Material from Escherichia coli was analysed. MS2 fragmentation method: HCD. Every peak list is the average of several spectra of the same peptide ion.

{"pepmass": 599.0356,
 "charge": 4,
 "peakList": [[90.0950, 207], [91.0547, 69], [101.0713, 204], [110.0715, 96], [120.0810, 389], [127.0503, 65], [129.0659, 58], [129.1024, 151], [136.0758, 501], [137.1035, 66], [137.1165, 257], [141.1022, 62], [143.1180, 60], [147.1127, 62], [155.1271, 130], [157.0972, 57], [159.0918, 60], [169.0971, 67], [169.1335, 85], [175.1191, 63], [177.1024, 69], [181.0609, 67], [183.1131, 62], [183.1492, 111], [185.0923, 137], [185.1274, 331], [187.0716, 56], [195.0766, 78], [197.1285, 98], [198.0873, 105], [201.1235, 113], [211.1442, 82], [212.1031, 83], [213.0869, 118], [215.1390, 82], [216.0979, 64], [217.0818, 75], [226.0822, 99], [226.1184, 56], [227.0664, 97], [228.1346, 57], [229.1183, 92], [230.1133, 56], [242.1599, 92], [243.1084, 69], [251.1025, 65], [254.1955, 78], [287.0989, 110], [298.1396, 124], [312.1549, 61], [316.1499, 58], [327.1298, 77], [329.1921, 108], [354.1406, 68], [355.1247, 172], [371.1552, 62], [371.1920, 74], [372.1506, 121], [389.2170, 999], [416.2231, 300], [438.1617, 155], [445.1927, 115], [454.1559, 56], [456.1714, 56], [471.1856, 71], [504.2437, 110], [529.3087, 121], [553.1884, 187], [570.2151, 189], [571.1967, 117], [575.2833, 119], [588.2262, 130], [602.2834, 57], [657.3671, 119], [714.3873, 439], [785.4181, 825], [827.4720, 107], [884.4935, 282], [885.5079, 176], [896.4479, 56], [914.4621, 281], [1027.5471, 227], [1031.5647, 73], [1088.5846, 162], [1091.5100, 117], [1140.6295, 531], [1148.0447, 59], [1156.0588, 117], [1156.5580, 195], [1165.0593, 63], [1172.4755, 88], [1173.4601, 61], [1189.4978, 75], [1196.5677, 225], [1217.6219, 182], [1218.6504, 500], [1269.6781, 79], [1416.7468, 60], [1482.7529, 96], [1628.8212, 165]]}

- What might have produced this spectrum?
  QDQTDIEM(ox)FELLEPIADGFR(+10), very strong, 99%

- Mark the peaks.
  101.0713 a1+; 120.0810 imm F; 185.1274 y1+; 216.0979 a2+; 226.0822 b2-H2O+; 227.0664 b2-NH3+; 354.1406 b3-H2O+; 355.1247 b3-NH3+; 372.1506 b3+; 389.2170 y3+; 456.1714 b4-NH3+; 504.2437 y4+; 553.1884 internal-EM(ox)FE; 570.2151 b5-H2O+; 571.1967 b5-NH3+; 575.2833 y5+; 588.2262 b5+; 785.4181 y7+; 896.4479 y8-H2O+; 914.4621 y8+; 1027.5471 y9+; 1140.6295 y10+; 1189.4978 b10-CH4SO+; 1269.6781 y11+; 1416.7468 y12+; 1628.8212 y14-CH4SO+

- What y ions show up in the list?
  y1, y3, y4, y5, y7, y8, y9, y10, y11 and y12.

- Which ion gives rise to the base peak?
  The signal at m/z 389.2170 is annotated y3+: the last 3 residues (GFR), charge 1+.

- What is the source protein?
  Catalase-peroxidase (katG, P13029), residues 561 to 580.

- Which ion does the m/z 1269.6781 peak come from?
  The peak at m/z 1269.6781 is y11+: the last 11 residues (ELLEPIADGFR), charge 1+.